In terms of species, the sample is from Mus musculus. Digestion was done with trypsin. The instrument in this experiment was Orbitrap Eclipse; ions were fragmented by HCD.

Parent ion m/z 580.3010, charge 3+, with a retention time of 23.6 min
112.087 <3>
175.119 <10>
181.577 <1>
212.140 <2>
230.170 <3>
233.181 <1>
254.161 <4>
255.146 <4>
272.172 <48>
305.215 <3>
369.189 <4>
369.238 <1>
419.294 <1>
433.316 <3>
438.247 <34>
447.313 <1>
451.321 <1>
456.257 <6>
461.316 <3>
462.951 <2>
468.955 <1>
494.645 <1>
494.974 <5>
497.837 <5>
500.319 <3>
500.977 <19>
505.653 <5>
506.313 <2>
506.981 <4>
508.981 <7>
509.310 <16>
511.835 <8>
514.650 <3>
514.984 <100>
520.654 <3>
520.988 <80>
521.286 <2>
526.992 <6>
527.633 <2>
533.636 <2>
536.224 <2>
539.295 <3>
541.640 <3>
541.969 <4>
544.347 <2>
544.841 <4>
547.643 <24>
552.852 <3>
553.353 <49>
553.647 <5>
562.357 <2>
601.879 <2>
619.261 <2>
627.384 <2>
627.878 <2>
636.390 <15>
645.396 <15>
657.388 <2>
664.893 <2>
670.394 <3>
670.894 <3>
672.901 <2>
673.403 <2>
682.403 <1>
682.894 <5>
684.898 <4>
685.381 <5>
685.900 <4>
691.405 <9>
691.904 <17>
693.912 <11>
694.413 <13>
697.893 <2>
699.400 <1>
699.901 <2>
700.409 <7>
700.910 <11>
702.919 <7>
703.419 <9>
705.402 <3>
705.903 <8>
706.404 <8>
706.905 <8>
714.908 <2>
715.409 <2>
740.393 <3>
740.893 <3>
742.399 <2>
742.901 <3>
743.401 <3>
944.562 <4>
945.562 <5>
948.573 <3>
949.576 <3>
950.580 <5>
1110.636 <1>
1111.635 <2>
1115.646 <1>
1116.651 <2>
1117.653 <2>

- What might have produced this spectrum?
  [+304.2071]-RK[+304.2071]ET[+79.9663]PS[+79.9663]PR (99%)

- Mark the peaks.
  553.353 b4-H3PO4++ | 272.172 y2 | 438.247 y4-H3PO4 | 547.643 precursor-H3PO4+++ | 175.119 y1 | 511.835 b3++ | 685.381 b6-H3PO4++ | 254.161 y2-H2O | 255.146 y2-NH3 | 461.316 b1 | 112.087 imm. R-NH3 | 305.215 whole tag | 536.224 y4 | 619.261 y5-H3PO4 | 601.879 b5-H3PO4++ | 447.313 b2++

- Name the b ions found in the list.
  b1, b2 and b3.

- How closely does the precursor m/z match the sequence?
  Since the calculated m/z is 580.3015, the error works out to -0.8 ppm.

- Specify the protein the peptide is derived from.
  Serine/arginine repetitive matrix protein 2 (Srrm2, Q8BTI8), residues 2686 to 2693.

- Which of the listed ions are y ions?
  y1, y2 and y4.